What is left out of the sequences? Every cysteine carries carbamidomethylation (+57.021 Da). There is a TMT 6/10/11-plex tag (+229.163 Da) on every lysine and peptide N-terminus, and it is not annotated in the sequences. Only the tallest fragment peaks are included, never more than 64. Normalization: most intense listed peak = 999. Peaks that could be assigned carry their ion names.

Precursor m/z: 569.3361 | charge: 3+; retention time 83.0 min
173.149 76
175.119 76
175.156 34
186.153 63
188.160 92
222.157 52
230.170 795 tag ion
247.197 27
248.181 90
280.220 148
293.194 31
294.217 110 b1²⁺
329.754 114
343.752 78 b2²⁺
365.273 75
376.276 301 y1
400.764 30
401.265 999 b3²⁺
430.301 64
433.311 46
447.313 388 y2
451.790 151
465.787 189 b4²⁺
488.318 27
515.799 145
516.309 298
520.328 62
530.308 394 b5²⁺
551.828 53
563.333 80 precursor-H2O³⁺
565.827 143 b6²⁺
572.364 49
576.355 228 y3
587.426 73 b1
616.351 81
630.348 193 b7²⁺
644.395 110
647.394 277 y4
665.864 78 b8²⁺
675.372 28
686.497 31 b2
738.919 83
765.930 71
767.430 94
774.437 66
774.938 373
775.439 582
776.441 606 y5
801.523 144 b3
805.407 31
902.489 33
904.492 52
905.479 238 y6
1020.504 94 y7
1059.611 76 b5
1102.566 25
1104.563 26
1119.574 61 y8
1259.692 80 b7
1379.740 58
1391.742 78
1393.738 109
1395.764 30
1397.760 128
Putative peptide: KVDEEAEAK [99%]
PTMs: only the fixed ones
Explained intensity: 59%
Bonds covered: 8 of 8
Protein: Pre-rRNA-processing protein TSR1 homolog (TSR1, Q2NL82)
Location: 462-470
Precursor neutral mass: 1704.986 Da

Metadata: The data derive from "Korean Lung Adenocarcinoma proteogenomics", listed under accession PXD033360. Sample: Homo sapiens. Recorded for this sample: material: lung tissue; clinical group: never-smoker lung adenocarcinoma without EGFR or ALK alteration; extract: tryptic peptides, high-pH reversed-phase fraction, global proteome; fraction: 6. Proteins were subjected to digestion with trypsin. Instrument and fragmentation method: Q Exactive, HCD.